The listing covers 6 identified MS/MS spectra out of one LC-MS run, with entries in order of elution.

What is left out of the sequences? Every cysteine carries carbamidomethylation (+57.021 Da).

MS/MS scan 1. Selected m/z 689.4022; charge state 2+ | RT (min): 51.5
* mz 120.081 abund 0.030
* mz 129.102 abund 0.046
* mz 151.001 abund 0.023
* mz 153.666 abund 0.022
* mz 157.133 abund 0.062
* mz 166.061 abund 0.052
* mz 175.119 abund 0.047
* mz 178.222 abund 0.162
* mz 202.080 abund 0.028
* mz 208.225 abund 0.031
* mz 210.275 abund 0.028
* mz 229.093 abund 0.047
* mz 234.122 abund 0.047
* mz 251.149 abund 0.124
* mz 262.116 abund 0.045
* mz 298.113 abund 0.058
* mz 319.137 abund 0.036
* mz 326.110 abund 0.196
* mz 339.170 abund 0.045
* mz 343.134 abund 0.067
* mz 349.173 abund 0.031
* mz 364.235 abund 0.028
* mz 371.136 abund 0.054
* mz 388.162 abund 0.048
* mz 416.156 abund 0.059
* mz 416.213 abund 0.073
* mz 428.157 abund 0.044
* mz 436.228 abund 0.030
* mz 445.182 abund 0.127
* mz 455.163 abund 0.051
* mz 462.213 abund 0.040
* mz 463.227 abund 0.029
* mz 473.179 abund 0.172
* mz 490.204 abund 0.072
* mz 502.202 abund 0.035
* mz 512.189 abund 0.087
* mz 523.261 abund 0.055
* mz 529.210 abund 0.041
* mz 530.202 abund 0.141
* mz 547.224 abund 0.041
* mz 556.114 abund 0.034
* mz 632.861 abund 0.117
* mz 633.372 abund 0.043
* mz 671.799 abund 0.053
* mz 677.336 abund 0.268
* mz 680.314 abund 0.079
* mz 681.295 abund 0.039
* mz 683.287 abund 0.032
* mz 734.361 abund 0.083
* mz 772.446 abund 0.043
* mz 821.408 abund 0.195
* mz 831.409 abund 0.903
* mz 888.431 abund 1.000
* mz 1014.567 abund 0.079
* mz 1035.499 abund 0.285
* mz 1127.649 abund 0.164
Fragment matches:
175.119 → y1
772.446 → y5
1014.567 → y7
1127.649 → y8
632.861 → y9^2+
251.149 → b2
364.235 → b3
Rank 1: IHLEIK(gg)QLNR
Est. probability: 0.90
Protein's organism: Homo sapiens
Further peaks fit a co-eluting peptide: GGGGNFGPGPGSNFR (2+), giving b4 229.093, b5 343.134, y3 436.228, b6 490.204, y4 523.261, b7 547.224, y6 677.336, y7 734.361, y8 831.409, y9 888.431, y10 1035.499

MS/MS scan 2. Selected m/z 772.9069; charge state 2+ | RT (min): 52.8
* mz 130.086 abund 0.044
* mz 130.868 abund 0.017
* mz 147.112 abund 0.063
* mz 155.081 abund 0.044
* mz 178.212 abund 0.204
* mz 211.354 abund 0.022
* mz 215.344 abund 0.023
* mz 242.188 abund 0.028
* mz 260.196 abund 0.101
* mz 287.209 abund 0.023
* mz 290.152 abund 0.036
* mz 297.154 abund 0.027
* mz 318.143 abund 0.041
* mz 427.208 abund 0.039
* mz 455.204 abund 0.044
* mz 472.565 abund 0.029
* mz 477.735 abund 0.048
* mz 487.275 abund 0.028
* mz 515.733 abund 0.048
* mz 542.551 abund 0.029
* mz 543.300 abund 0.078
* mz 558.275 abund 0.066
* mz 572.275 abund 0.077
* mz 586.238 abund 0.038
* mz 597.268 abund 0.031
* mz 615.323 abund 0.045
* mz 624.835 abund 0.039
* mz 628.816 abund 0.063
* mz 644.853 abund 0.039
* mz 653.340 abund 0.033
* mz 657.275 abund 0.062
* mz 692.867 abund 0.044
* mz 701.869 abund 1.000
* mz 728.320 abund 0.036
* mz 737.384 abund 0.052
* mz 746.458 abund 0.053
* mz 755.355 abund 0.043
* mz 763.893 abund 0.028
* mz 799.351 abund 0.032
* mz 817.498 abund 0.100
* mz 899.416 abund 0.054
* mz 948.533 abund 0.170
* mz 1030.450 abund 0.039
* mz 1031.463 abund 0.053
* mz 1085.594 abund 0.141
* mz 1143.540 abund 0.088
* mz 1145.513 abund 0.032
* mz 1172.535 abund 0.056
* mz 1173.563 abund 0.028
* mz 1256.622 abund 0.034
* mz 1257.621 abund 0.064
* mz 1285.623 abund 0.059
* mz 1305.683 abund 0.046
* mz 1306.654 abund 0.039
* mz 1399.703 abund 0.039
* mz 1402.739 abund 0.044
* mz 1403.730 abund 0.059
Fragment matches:
147.112 → y1
260.196 → y2
746.458 → y5
817.498 → y6
948.533 → y7
1085.594 → y8
543.300 → y8^2+
624.835 → y9^2+
1305.683 → y10
653.340 → y10^2+
1402.739 → y11
701.869 → y11^2+
737.384 → y12^2+
297.154 → b4
597.268 → b6
728.320 → b7
799.351 → b8
1172.535 → b10
1285.623 → b11
130.086 → y1-NH3
242.188 → y2-H2O
1257.621 → a11
763.893 → prec-H2O^2+
155.081 → internal PG
318.143 → internal PGY
455.204 → internal PGYH
Rank 1: AAPGYHMAK(gg)MIIK
Est. probability: 0.99

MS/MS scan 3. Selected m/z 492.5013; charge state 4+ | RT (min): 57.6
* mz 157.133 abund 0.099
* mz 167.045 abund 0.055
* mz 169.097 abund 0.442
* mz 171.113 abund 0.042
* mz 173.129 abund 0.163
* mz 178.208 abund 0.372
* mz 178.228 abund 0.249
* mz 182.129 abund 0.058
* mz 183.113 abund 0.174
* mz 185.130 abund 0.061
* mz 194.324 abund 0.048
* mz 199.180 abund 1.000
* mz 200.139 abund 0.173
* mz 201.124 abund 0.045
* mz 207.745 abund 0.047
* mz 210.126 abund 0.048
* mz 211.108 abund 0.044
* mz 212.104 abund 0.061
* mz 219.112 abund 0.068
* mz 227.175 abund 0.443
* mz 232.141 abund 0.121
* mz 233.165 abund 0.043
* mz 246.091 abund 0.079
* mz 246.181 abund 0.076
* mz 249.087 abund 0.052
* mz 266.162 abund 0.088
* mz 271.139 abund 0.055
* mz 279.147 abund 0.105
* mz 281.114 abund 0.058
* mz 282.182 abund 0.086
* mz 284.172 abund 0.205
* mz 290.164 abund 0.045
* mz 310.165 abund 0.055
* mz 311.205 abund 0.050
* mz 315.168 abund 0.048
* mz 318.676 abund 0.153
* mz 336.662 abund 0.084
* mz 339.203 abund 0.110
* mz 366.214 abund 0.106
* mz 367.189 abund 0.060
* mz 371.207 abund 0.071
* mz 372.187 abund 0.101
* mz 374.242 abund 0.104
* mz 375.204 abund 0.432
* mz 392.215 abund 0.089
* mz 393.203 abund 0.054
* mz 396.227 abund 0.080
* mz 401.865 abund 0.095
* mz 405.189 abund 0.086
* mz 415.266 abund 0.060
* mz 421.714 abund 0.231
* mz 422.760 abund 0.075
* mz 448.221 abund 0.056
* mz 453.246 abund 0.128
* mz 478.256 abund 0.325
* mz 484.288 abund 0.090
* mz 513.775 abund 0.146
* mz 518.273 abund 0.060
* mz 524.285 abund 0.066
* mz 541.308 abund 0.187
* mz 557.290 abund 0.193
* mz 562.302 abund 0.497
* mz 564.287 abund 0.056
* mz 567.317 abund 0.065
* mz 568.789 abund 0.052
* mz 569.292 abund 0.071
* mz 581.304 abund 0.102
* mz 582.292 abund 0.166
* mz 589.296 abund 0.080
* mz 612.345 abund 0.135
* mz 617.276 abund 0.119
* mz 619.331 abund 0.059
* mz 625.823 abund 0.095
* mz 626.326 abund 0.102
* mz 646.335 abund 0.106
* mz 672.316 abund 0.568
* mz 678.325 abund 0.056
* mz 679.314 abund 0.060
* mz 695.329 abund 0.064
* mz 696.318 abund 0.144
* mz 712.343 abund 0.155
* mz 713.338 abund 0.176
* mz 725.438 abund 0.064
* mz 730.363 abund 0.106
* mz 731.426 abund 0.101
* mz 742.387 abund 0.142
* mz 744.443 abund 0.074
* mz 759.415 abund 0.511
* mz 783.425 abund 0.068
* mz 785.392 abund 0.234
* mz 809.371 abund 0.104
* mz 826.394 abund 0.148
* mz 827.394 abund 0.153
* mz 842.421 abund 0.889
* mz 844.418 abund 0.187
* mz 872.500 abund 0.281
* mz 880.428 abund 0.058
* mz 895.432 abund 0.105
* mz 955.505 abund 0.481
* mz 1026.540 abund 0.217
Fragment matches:
284.172 → y2
557.290 → y4
279.147 → y4^2+
672.316 → y5
336.662 → y5^2+
785.392 → y6
393.203 → y6^2+
842.421 → y7
421.714 → y7^2+
955.505 → y8
478.256 → y8^2+
1026.540 → y9
513.775 → y9^2+
562.302 → y10^2+
375.204 → y10^3+
730.363 → b5
266.162 → y2-H2O
210.126 → b2-H2O
211.108 → b2-NH3
453.246 → b3-NH3
581.304 → b4-H2O
582.292 → b4-NH3
712.343 → b5-H2O
713.338 → b5-NH3
826.394 → b6-H2O
200.139 → a2
282.182 → internal PAL
339.203 → internal PALG
396.227 → internal NPAL
567.317 → internal PALGID
617.276 → internal K(gg)EMN
827.394 → b6-H2O iso1
Rank 1: QVK(gg)EMNPALGIDCLHK
Est. probability: 0.99
Protein's organism: Homo sapiens

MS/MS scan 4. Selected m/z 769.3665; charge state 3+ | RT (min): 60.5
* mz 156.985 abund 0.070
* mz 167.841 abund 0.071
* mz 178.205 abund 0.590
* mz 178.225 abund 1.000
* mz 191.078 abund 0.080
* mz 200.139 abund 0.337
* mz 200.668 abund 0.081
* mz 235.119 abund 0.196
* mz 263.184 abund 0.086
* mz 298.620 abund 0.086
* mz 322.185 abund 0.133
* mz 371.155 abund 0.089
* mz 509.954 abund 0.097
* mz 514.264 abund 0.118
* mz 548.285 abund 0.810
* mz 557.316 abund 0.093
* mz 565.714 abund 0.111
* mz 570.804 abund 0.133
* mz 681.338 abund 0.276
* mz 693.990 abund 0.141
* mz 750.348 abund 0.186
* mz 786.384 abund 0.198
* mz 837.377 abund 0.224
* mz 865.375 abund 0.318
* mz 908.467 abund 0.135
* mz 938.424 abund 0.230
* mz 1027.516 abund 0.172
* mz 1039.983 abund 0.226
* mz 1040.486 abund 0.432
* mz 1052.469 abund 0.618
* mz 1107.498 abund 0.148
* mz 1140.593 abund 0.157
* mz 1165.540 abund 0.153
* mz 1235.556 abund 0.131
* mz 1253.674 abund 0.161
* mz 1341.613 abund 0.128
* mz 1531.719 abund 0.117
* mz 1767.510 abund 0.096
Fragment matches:
322.185 → y2
548.285 → y4
750.348 → y6
865.375 → y7
1107.498 → y8
1235.556 → y9
1039.983 → y16^2+
908.467 → b8
200.139 → a2
681.338 → internal PHEAFV
1040.486 → y16^2+ iso1
Rank 1: NIPHEAFVYQK(gg)DSDPEFR
Est. probability: 0.90
Protein's organism: Homo sapiens

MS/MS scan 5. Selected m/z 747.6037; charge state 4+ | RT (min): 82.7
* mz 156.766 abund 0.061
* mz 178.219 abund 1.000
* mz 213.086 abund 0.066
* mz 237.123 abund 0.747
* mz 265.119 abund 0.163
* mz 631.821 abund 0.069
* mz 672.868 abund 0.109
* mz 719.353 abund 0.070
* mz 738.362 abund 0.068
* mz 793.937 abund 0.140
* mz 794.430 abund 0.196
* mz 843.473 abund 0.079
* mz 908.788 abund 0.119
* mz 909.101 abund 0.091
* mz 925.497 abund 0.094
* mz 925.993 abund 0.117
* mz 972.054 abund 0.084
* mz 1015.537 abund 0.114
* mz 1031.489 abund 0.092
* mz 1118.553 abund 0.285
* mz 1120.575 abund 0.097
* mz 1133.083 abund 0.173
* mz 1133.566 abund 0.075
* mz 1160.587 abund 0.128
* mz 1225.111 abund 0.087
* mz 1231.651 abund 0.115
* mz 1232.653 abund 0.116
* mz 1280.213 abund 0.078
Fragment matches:
1118.553 → y10
1231.651 → y11
672.868 → y12^2+
793.937 → y13^2+
843.473 → y14^2+
1160.587 → y20^2+
1225.111 → y21^2+
265.119 → b2
237.123 → a2
213.086 → internal PD
1232.653 → y11 iso1
Rank 1: TYGGCEGPDAMYVK(gg)LISSDGHEFIVK
Est. probability: 0.90
Protein's organism: Homo sapiens

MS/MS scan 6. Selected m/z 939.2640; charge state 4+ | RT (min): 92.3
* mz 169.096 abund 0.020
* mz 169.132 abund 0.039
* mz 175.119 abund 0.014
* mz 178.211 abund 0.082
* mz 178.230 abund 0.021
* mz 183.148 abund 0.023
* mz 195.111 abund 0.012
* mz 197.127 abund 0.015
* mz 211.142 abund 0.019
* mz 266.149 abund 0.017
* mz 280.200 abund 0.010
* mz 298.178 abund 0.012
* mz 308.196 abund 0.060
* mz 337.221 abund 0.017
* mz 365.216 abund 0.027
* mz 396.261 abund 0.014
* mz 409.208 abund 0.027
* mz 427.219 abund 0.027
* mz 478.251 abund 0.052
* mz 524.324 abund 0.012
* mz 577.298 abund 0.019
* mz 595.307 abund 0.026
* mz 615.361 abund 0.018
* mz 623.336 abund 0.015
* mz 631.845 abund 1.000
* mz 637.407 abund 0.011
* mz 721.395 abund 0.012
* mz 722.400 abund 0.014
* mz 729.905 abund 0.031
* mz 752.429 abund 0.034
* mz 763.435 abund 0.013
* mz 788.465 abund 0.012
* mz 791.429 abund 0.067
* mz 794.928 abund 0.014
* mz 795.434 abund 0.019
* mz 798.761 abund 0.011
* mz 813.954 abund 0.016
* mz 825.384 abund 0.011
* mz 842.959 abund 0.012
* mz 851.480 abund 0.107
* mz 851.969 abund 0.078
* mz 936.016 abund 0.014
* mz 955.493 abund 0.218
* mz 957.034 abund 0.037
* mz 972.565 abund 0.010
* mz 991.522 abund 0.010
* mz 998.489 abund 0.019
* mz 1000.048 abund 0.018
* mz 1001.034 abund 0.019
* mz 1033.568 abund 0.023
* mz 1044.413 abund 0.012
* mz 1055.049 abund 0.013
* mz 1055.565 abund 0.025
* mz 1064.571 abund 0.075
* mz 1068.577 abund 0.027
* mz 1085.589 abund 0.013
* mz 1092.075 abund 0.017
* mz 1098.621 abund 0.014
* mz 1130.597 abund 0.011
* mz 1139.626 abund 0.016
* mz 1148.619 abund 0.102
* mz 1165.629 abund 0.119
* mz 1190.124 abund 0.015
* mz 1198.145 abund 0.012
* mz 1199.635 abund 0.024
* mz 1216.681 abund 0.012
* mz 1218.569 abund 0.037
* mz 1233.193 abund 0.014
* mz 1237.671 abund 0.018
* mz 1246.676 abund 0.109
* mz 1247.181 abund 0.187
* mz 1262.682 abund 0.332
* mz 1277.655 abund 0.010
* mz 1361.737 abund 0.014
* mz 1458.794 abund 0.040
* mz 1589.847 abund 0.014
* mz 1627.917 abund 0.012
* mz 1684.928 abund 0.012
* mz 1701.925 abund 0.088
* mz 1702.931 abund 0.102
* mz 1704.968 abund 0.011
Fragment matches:
175.119 → y1
615.361 → y5
955.493 → y8
478.251 → y8^2+
1068.577 → y9
1165.629 → y10
1262.682 → y11
631.845 → y11^2+
1361.737 → y12
1458.794 → y13
729.905 → y13^2+
813.954 → y15^2+
396.261 → b4
524.324 → b6
637.407 → b7
752.429 → b8
1085.589 → b11
1199.635 → b12
721.395 → b13^2+
794.928 → b14^2+
1701.925 → b15
851.480 → b15^2+
1000.048 → b18^2+
1064.571 → b19^2+
1148.619 → b21^2+
1246.676 → b23^2+
623.336 → y11-NH3^2+
308.196 → b3-NH3
842.959 → b15-NH3^2+
1055.565 → b19-H2O^2+
1139.626 → b21-H2O^2+
1237.671 → b23-H2O^2+
169.096 → internal PA
169.132 → internal PV-CO
183.148 → internal IP-CO
195.111 → internal PP
197.127 → internal PV
211.142 → internal IP
266.149 → internal PAP
298.178 → internal PLS
365.216 → internal PAPV
427.219 → internal PLSE
595.307 → internal PLSEPA
795.434 → b14^2+ iso1
1247.181 → b23^2+ iso1
1702.931 → b15 iso1
Rank 1: KPVAGALDVSFNK(gg)FIPLSEPAPVPPIPNEQQLAR
Est. probability: 0.99
Protein's organism: Homo sapiens

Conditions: The sample comes from Homo sapiens. The sample was digested using trypsin. The instrument in this experiment was Orbitrap Fusion Lumos; ions were fragmented by HCD.